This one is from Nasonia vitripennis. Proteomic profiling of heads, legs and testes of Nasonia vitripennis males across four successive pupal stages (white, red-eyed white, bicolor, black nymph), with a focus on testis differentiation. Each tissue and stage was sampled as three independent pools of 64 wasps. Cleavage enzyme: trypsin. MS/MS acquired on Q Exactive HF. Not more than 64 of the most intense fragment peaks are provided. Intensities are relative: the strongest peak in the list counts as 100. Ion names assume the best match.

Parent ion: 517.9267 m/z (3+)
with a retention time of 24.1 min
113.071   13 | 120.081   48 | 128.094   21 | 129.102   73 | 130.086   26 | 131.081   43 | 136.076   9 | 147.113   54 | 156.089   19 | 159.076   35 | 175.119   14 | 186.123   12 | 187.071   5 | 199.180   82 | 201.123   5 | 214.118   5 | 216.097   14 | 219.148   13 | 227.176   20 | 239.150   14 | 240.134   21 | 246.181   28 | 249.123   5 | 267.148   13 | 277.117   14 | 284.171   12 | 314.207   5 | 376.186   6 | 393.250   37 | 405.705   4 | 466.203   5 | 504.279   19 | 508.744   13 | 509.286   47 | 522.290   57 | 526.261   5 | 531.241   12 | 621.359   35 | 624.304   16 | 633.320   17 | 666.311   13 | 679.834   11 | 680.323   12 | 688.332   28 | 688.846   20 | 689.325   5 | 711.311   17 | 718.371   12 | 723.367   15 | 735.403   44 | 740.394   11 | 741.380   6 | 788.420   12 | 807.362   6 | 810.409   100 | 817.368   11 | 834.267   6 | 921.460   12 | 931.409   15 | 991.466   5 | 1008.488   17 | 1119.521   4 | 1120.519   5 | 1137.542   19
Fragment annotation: y1-H2O at 129.102; y4 at 522.290; y1 at 147.113; immonium F at 120.081; y6 at 735.403; a2 at 131.081; y3 at 393.250; b2 at 159.076; y5 at 621.359; b7 at 688.332; y2 at 246.181; y1-NH3 at 130.086; y10 at 1137.542; y4-H2O at 504.279; y11(2+) at 633.320; y9 at 1008.488; b9 at 931.409; int(EF) at 277.117; int(SQ) at 216.097; y8 at 921.460; int(NV-CO) at 186.123; y6-NH3 at 718.371; b8 at 817.368; int(VEF) at 376.186; y10-NH3 at 1120.519; int(GE) at 187.071; int(NV) at 214.118; y9-NH3 at 991.466; int(EF-CO) at 249.123; b5-H2O at 526.261; y10-H2O at 1119.521
Candidate sequences:
- ASQKESGENVEFVK (prob. 99%)
PTMs: none
Calculated mass: 1550.7577 Da
Mass error: +0.4 ppm
Bonds covered: 12 of 13
Order taken from the database: A1-S2